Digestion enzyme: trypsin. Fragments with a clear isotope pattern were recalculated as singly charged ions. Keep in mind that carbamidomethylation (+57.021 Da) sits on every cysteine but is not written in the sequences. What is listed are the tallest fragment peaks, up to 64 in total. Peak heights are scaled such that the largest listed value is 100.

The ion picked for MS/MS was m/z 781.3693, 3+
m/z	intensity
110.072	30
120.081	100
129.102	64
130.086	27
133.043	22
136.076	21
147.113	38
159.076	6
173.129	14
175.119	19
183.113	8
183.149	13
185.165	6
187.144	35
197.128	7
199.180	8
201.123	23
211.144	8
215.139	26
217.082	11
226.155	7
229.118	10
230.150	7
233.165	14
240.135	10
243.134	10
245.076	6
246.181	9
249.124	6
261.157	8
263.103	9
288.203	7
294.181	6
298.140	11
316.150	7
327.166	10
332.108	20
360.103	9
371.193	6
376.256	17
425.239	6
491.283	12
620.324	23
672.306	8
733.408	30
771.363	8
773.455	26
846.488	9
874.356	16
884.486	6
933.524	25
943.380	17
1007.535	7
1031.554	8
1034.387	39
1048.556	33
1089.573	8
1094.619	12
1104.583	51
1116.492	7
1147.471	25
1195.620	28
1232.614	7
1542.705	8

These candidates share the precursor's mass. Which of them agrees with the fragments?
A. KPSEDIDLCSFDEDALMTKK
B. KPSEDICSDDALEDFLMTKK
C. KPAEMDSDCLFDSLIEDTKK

Pick C, KPAEMDSDCLFDSLIEDTKK.

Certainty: 99%
Fragment assignments: 120.081 -> immonium F; 129.102 -> y1-H2O; 1034.387 -> b9; 147.113 -> y1; 1048.556 -> y9; 733.408 -> y6; 1195.620 -> y10; 130.086 -> y1-NH3; 1147.471 -> b10; 933.524 -> y8; 620.324 -> y5; 133.043 -> immonium C(cam); 376.256 -> y3; 874.356 -> b8; 491.283 -> y4; 298.140 -> internal-PAE; 846.488 -> y7; 672.306 -> b6; 316.150 -> internal-DSL; 226.155 -> b2